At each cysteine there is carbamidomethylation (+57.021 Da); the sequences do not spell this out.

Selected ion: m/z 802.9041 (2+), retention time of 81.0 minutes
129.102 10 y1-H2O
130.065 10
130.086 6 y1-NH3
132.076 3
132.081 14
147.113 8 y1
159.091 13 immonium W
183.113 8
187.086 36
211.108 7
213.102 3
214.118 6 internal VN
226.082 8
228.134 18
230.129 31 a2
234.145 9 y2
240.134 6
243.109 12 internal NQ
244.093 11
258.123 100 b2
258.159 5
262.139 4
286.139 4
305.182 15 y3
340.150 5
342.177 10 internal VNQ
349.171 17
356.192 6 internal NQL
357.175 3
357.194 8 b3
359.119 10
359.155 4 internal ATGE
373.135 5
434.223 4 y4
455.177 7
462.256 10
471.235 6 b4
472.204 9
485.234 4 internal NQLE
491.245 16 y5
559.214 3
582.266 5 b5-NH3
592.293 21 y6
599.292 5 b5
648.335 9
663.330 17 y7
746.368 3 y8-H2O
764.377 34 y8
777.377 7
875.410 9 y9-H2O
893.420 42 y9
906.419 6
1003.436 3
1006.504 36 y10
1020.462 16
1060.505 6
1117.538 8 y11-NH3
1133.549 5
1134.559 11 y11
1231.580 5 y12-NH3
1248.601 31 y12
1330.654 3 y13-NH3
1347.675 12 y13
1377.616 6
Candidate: AWVNQLETATGEASK (prob. 0.90)
Modified residues: none
Chemical formula: C69H109N19O25
Theoretical neutral mass: 1603.7842 Da
Share of listed intensity explained: 66%
Bonds covered: 13 of 14
Precursor neutral mass: 1603.794 Da
Residues whose order the peaks leave open: A1-W2

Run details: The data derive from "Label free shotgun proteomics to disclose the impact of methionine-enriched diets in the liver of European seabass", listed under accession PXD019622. Material from Dicentrarchus labrax was analysed. Conditions of this sample: material: liver; time: 85 days of feeding. Protease for the digest: trypsin. The instrument used was Q Exactive.